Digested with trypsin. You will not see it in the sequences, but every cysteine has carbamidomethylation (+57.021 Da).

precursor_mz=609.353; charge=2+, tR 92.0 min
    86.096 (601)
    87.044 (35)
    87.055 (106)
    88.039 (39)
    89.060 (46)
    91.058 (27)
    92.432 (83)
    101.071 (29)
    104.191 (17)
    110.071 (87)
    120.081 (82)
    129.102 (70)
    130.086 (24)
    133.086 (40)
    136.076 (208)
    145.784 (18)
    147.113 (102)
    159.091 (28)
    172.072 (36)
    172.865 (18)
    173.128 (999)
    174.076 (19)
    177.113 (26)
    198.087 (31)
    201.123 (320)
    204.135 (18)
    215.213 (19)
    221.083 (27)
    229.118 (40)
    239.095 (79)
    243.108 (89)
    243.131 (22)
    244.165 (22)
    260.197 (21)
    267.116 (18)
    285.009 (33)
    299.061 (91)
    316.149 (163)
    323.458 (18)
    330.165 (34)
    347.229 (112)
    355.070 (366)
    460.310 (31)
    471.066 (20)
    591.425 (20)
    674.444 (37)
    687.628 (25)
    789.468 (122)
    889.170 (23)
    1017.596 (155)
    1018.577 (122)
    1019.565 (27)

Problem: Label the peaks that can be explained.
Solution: y_1 = 147.113 | y_2 = 260.197 | y_3 = 347.229 | y_4 = 460.310 | y_6 = 674.444 | y_7 = 789.468 | y_9 = 1017.596 | b_2 = 201.123 | b_3 = 316.149 | y_1-H2O = 129.102 | y_1-NH3 = 130.086 | a_2 = 173.128 | int(LD) = 229.118 | int(LDT) = 330.165 | immonium L/I = 86.096 | immonium D = 88.039

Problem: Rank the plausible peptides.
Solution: SLDLDTLLSLK [0.99]

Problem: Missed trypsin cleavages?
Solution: No missed cleavages.

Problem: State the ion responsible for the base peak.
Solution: The annotation at m/z 173.128 is a_2, which stands for the first 2 residues (SL), charge 1+, minus CO.